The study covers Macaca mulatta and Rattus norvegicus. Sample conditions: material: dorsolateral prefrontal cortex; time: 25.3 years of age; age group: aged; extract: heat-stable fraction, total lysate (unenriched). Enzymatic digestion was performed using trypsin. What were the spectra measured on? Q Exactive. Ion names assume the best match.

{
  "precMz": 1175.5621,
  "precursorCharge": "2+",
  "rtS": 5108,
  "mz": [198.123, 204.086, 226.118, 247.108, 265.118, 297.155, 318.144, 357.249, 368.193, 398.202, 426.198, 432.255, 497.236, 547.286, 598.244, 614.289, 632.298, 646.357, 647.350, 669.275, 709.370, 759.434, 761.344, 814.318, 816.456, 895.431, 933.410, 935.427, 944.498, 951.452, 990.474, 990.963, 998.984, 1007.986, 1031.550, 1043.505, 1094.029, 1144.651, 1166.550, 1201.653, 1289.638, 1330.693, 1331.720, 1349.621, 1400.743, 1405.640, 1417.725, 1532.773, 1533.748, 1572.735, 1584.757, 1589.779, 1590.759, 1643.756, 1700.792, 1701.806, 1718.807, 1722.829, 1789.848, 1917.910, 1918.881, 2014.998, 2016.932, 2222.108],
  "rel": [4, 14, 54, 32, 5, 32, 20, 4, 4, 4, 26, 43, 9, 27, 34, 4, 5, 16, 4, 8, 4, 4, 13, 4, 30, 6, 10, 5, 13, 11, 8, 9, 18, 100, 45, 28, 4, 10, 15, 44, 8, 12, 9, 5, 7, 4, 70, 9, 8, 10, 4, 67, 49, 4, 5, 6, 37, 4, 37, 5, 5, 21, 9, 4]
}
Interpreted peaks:
- y3, 432.255
- y4, 547.286
- y5, 646.357
- y6, 759.434
- y7, 816.456
- y8, 944.498
- y9, 1031.550
- y10, 1144.651
- y11, 1201.653
- y12, 1330.693
- y13, 1417.725
- y13++, 709.370
- y14, 1532.773
- y15, 1589.779
- y16, 1718.807
- y17, 1789.848
- y17++, 895.431
- y18, 1917.910
- y19, 2014.998
- y19++, 1007.986
- y20++, 1043.505
- y21++, 1094.029
- b2, 265.118
- b6, 632.298
- b7, 761.344
- b9, 933.410
- b19, 1918.881
- y15-NH3, 1572.735
- y16-H2O, 1700.792
- y16-NH3, 1701.806
- y19-H2O++, 998.984
- b2-H2O, 247.108
- b3-H2O, 318.144
- b6-H2O, 614.289
- p-H2O++, 1166.550
- int PQ-CO, 198.123
- int PQ, 226.118
- int APQ, 297.155
- int APQA, 368.193
- int TAPQ, 398.202
- int PQAE, 426.198
- int PQAEGD, 598.244
Likeliest peptide: YTAPQAEGDSEGLSQGLVDREK, very strong
Calculated monoisotopic mass: 2349.1084 Da; Precursor mass error: +0.5 ppm; Matched intensity: 83%; Observed mass: 2349.110 Da